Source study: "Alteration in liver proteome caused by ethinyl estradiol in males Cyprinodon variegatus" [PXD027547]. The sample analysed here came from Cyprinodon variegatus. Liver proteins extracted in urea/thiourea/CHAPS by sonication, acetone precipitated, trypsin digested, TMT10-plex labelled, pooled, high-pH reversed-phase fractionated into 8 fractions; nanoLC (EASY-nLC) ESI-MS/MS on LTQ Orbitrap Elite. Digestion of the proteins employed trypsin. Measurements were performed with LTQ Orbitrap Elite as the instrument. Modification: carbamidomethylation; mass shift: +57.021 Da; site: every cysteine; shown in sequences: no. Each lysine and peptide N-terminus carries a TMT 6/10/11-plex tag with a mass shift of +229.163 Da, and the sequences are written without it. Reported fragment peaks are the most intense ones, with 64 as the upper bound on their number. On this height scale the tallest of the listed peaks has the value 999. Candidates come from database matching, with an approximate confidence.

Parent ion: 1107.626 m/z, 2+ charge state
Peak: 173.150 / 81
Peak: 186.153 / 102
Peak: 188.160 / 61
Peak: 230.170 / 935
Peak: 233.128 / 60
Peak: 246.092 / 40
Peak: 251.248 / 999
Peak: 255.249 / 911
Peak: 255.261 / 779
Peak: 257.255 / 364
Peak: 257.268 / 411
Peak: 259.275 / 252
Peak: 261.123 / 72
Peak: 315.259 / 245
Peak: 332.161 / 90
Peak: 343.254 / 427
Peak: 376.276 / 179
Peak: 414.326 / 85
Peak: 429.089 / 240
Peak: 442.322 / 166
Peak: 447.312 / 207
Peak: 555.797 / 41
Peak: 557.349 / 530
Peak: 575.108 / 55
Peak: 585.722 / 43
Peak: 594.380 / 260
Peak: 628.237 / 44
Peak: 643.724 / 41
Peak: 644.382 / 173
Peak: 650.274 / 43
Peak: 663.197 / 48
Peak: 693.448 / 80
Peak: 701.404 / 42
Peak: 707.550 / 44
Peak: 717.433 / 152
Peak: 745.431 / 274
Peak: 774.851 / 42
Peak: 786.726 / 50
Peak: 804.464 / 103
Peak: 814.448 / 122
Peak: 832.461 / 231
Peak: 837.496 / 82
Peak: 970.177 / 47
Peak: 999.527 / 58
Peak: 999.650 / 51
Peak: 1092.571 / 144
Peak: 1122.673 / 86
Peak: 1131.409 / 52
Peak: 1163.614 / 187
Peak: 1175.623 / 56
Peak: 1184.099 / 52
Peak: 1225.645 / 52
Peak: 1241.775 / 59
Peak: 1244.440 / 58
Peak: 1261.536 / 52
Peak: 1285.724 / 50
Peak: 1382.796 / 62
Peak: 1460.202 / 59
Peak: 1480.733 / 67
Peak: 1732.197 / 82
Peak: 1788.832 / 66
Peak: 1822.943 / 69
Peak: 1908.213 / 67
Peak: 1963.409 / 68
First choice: LVDSTSPYALTGSVFAK
Est. probability: 99%
Modified residues: only the fixed ones; Chemical formula: C96[13C]8H166N20[15N]2O30; Observed mass: 2213.237 Da
Fragment matches:
Peak: 173.150 / 81 "?"
Peak: 186.153 / 102 "?"
Peak: 188.160 / 61 "?"
Peak: 230.170 / 935 "intact tag"
Peak: 233.128 / 60 "?"
Peak: 246.092 / 40 "?"
Peak: 251.248 / 999 "?"
Peak: 255.249 / 911 "?"
Peak: 255.261 / 779 "?"
Peak: 257.255 / 364 "?"
Peak: 257.268 / 411 "?"
Peak: 259.275 / 252 "?"
Peak: 261.123 / 72 "?"
Peak: 315.259 / 245 "a1"
Peak: 332.161 / 90 "internal PYA"
Peak: 343.254 / 427 "b1"
Peak: 376.276 / 179 "y1"
Peak: 414.326 / 85 "a2"
Peak: 429.089 / 240 "?"
Peak: 442.322 / 166 "b2"
Peak: 447.312 / 207 "y2"
Peak: 555.797 / 41 "?"
Peak: 557.349 / 530 "b3"
Peak: 575.108 / 55 "?"
Peak: 585.722 / 43 "?"
Peak: 594.380 / 260 "y3"
Peak: 628.237 / 44 "?"
Peak: 643.724 / 41 "?"
Peak: 644.382 / 173 "b4"
Peak: 650.274 / 43 "?"
Peak: 663.197 / 48 "?"
Peak: 693.448 / 80 "y4"
Peak: 701.404 / 42 "?"
Peak: 707.550 / 44 "?"
Peak: 717.433 / 152 "a5"
Peak: 745.431 / 274 "b5"
Peak: 774.851 / 42 "?"
Peak: 786.726 / 50 "?"
Peak: 804.464 / 103 "a6"
Peak: 814.448 / 122 "b6-H2O"
Peak: 832.461 / 231 "b6"
Peak: 837.496 / 82 "y6"
Peak: 970.177 / 47 "?"
Peak: 999.527 / 58 "?"
Peak: 999.650 / 51 "?"
Peak: 1092.571 / 144 "b8"
Peak: 1122.673 / 86 "y9"
Peak: 1131.409 / 52 "?"
Peak: 1163.614 / 187 "b9"
Peak: 1175.623 / 56 "?"
Peak: 1184.099 / 52 "?"
Peak: 1225.645 / 52 "?"
Peak: 1241.775 / 59 "?"
Peak: 1244.440 / 58 "?"
Peak: 1261.536 / 52 "?"
Peak: 1285.724 / 50 "y10"
Peak: 1382.796 / 62 "y11"
Peak: 1460.202 / 59 "?"
Peak: 1480.733 / 67 "?"
Peak: 1732.197 / 82 "?"
Peak: 1788.832 / 66 "?"
Peak: 1822.943 / 69 "?"
Peak: 1908.213 / 67 "?"
Peak: 1963.409 / 68 "?"